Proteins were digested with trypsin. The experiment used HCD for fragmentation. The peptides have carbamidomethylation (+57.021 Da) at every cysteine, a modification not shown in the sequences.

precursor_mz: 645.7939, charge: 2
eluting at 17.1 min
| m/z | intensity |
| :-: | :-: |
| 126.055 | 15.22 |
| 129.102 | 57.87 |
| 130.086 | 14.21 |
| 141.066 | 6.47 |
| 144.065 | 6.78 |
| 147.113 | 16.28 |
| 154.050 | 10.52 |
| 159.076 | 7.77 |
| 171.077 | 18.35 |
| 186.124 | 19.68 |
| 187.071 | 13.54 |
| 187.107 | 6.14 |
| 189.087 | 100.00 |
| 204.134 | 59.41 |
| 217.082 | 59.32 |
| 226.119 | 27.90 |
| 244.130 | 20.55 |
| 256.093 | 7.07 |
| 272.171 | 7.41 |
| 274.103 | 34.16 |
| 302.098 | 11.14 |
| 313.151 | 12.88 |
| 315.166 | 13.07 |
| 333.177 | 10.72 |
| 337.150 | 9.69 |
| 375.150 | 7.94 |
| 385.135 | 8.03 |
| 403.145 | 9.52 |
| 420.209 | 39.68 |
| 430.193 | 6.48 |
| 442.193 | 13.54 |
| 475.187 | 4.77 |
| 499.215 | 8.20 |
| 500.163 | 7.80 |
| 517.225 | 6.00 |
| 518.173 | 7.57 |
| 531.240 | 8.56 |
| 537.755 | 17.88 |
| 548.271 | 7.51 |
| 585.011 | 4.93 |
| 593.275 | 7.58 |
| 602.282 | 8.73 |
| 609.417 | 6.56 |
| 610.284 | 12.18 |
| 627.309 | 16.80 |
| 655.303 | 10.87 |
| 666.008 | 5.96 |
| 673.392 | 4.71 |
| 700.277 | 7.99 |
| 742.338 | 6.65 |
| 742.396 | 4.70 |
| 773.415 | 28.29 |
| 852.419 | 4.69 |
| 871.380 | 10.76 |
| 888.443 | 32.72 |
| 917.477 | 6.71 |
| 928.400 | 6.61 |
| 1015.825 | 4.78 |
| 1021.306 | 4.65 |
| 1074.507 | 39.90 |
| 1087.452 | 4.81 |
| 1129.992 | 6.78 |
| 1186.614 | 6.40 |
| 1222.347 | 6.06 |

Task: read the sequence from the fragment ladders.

Since the precursor at m/z 645.7939 has charge 2+, its neutral mass is 1289.573 Da.

Starting from water plus a proton (19.018), the y series reads from the C-terminus:
y1 147.113: +128.095 = K
y2 204.134: +57.021 = G
y3 333.177: +129.043 = E
y4 420.209: +87.032 = S
y5 548.271: +128.062 = Q
y7 773.415: +225.144 = tentatively K + P, order unknown
y8 888.443: +115.028 = D
y 1074.507: +186.064 = tentatively W, or A + D, or E + G, order unknown
The last y ion falls 216.07 short of MH+, which corresponds to tentatively D + T, or E + S, order unknown

b-ion ladder, read starting at the N-terminus, from a single proton (1.007):
b2 217.082: +216.075 = tentatively D + T, or E + S, order unknown
b3 274.103: +57.021 = G
b4 403.145: +129.042 = E
b5 518.173: +115.028 = D
b 871.380: +353.207 = a gap that this step does not resolve
b 1087.452: +216.072 = tentatively D + T, or E + S, order unknown
From the final b ion to the full peptide (MH+, water subtracted): 185.12 = tentatively G + K, order unknown

These steps get as far as [216.075]GED[225.144]QSEGK, leaving the gaps open.

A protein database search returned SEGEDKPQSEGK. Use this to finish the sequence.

216.075 Da is SE, whose residues add up to 216.075.
225.144 Da is KP, whose residues add up to 225.148.
Calculated mass 1289.574 Da; observed 1289.573 Da.

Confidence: 0.99
Ion assignments:
  129.102 y1-H2O
  130.086 y1-NH3
  147.113 y1
  159.076 int(EG-CO)
  186.124 y2-H2O
  187.071 int(EG)
  187.107 y2-NH3
  189.087 a2
  204.134 y2
  217.082 b2
  226.119 int(PQ)
  244.130 int(DK)
  256.093 b3-H2O
  274.103 b3
  302.098 int(GED)
  313.151 int(PQS)
  315.166 y3-H2O
  333.177 y3
  375.150 a4
  385.135 b4-H2O
  403.145 b4
  420.209 y4
  430.193 int(GEDK)
  442.193 int(PQSE)
  499.215 int(PQSEG)
  500.163 b5-H2O
  518.173 b5
  531.240 y5-NH3
  537.755 y10(2+)
  548.271 y5
  593.275 y11-H2O(2+)
  602.282 y11(2+)
  627.309 y6-H2O
  773.415 y7
  871.380 b8
  888.443 y8
  1074.507 y10
  1087.452 b10